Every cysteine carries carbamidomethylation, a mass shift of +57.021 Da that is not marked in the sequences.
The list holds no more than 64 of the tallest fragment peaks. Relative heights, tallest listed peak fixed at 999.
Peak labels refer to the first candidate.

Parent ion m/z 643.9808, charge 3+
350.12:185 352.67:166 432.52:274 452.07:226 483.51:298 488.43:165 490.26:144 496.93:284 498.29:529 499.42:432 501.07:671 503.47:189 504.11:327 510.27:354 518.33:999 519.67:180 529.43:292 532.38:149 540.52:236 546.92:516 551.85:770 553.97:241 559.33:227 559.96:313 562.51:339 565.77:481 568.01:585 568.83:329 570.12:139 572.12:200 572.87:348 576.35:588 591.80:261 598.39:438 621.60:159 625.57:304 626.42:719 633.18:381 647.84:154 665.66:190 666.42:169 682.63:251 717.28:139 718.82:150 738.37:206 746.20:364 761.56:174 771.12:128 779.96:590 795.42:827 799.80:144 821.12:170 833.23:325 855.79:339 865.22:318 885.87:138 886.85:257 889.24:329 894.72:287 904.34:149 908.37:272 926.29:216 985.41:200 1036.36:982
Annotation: 1036.36 = b9, 795.42 = y7, 908.37 = b8, 559.33 = b10-H2O(2+), 738.37 = y6, 771.12 = b14(2+)
First choice: M(+15.99)TFKEPASQVGQYGWGK
Chance of being right: 0.85
Molecular formula: C87H128N22O26S
Calculated mass: 1928.9091 Da
Bonds covered: 5 of 16
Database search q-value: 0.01
Protein: S1 motif domain-containing protein (C8U37_10754, A0A2T5ILI3)
Position in protein: 61-77

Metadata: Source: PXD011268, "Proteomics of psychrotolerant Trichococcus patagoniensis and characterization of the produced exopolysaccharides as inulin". Organism: Trichococcus patagoniensis. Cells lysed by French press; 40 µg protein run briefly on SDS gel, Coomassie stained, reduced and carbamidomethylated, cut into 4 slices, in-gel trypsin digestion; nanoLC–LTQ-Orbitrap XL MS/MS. Cleavage enzyme: trypsin. Note that fragmentation was by CID. MS2 resolution: low (0.5 m/z tolerance).